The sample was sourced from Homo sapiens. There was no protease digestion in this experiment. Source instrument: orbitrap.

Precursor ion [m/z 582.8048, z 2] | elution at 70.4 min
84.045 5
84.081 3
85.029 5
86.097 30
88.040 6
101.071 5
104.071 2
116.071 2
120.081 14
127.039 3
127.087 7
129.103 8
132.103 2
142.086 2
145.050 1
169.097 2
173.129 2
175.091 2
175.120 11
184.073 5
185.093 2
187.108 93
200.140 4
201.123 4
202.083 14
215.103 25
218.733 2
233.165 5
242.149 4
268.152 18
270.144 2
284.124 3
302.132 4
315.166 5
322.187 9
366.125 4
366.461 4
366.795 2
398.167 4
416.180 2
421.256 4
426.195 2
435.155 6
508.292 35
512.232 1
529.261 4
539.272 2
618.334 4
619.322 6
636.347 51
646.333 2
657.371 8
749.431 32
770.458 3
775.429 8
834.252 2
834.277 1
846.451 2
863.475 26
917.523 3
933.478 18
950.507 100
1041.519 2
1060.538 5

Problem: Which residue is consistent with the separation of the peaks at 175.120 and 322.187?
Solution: The gap comes to 147.067. The residue that fits is phenylalanine (F), residue mass 147.068.

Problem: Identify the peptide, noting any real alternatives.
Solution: DVSNLQSVFR - almost certain

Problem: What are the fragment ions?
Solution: 175.120: y1+ +R | 322.187: y2+ +F | 421.256: y3+ +V | 508.292: y4+ +S | 636.347: y5+ +Q | 749.431: y6+ +L | 863.475: y7+ +N | 950.507: y8+ +S | 215.103: b2+ +DV | 302.132: b3+ +S | 416.180: b4+ +N | 529.261: b5+ +L | 618.334: y5-H2O+ | 619.322: y5-NH3+ | 846.451: y7-NH3+ | 933.478: y8-NH3+ | 284.124: b3-H2O+ | 398.167: b4-H2O+ | 512.232: b5-NH3+ | 88.040: a1+ | 187.108: a2+ | 184.073: internal SN-H2O | 202.083: internal SN | 242.149: internal LQ | 315.166: internal SNL | 84.045: imm Q-NH3 | 86.097: imm L/I | 101.071: imm Q | 120.081: imm F

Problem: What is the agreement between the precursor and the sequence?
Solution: The m/z calculates to 582.8040, so the error is +1.3 ppm.

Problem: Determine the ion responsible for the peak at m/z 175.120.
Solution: m/z 175.120: y1+, the last residue (R), charge 1+.

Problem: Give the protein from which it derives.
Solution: 3-keto-steroid reductase/17-beta-hydroxysteroid dehydrogenase 7 (HSD17B7, P56937), residues 63 to 72.